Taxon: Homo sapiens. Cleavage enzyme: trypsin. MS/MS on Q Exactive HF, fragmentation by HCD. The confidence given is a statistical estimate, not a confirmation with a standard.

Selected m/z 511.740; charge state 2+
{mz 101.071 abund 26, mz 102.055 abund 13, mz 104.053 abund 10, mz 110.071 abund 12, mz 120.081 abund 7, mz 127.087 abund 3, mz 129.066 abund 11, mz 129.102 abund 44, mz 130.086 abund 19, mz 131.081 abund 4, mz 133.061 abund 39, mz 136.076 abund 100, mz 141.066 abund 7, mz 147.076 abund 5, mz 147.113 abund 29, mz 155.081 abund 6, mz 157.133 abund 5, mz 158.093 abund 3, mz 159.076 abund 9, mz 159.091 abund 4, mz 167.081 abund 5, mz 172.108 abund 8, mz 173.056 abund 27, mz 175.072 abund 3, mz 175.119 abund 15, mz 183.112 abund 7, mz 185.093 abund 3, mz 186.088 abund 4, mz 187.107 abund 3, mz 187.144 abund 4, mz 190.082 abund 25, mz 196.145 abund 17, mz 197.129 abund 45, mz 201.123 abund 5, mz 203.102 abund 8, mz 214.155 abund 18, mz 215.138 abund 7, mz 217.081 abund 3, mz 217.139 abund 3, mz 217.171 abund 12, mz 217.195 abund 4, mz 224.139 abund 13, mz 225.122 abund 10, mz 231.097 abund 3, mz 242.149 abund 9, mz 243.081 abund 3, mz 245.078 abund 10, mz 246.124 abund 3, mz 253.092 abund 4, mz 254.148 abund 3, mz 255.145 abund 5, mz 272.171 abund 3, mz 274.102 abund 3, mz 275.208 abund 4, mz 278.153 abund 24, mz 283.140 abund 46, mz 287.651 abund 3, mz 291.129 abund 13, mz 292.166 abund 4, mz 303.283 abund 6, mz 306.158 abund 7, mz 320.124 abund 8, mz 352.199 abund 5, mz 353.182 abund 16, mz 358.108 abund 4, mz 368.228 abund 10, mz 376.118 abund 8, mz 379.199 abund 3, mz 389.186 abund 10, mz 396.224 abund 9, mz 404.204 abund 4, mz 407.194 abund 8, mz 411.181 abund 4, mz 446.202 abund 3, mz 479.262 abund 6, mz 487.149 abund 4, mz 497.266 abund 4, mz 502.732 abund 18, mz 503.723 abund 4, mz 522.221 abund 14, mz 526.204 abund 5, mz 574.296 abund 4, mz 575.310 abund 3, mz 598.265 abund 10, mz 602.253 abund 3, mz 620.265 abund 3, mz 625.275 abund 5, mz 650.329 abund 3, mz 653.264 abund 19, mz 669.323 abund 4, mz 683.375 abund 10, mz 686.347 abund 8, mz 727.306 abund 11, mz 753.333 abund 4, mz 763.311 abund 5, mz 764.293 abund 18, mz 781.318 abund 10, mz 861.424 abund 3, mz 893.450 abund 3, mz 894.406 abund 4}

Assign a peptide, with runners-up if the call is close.
1) QLQMDEMK (0.90)

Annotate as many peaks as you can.
y(1)-H2O 129.102
y(1) 147.113
a(1) 101.071
y(2) 278.153
y(5) 653.264
y(1)-NH3 130.086
precursor-H2O(2+) 502.732
a(2) 214.155
y(6)-NH3 764.293
b(3)-NH3 353.182
y(4) 522.221
b(2)-H2O 224.139
Imm-E 102.055
b(6)-H2O 727.306
y(6) 781.318
b(5)-H2O 598.265
b(2)-NH3 225.122
Imm-M 104.053
y(3)-H2O 389.186
b(2) 242.149
y(3) 407.194
int. MDE 376.118
y(6)-H2O 763.311
b(3)-H2O 352.199
int. MDE-H2O 358.108
y(7) 894.406
Probable co-eluting peptide: SWHDVQVSSAYKK (3+, m/z 512.26): y(2) 275.208, b(4) 526.204, b(5) 625.275, y(6) 683.375, b(6) 753.333